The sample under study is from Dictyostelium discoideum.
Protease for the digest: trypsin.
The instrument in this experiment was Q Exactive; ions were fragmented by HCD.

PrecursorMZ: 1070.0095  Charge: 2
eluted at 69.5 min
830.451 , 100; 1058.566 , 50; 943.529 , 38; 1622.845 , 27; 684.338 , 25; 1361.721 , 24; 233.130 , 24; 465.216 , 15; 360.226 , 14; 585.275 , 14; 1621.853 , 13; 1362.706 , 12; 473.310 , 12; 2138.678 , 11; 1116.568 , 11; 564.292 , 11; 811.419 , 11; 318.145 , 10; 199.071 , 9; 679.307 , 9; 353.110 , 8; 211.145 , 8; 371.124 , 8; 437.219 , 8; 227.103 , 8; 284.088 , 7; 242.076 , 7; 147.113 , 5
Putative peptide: EGDSEPYGFVN[Deamidated]LPEMINVK - 90%
Modifications: deamidation on N11
Theoretical neutral mass: 2137.9878 Da
Error: +7.8 ppm
Explained intensity: 72%
From protein: PH domain-containing protein DDB_G0275795 (DDB_G0275795, Q1ZXL0)
Protein's organism: Dictyostelium discoideum
Neutral mass: 2138.004 Da
Residues the ladder does not order: E1-E5, P6-Y7, G8-V10, P13-M15, N17-V18
Ion assignments:
830.451 , 100 = y7; 1058.566 , 50 = y9; 943.529 , 38 = y8; 1622.845 , 27 = none; 684.338 , 25 = internal-PEMINV; 1361.721 , 24 = y12; 233.130 , 24 = none; 465.216 , 15 = internal-PYGF; 360.226 , 14 = y3; 585.275 , 14 = internal-PEMIN; 1621.853 , 13 = y14; 1362.706 , 12 = none; 473.310 , 12 = y4; 2138.678 , 11 = none; 1116.568 , 11 = none; 564.292 , 11 = none; 811.419 , 11 = y14 2+; 318.145 , 10 = internal-PYG; 199.071 , 9 = none; 679.307 , 9 = none; 353.110 , 8 = none; 211.145 , 8 = internal-LP; 371.124 , 8 = b4-H2O; 437.219 , 8 = none; 227.103 , 8 = internal-EP; 284.088 , 7 = b3-H2O; 242.076 , 7 = none; 147.113 , 5 = y1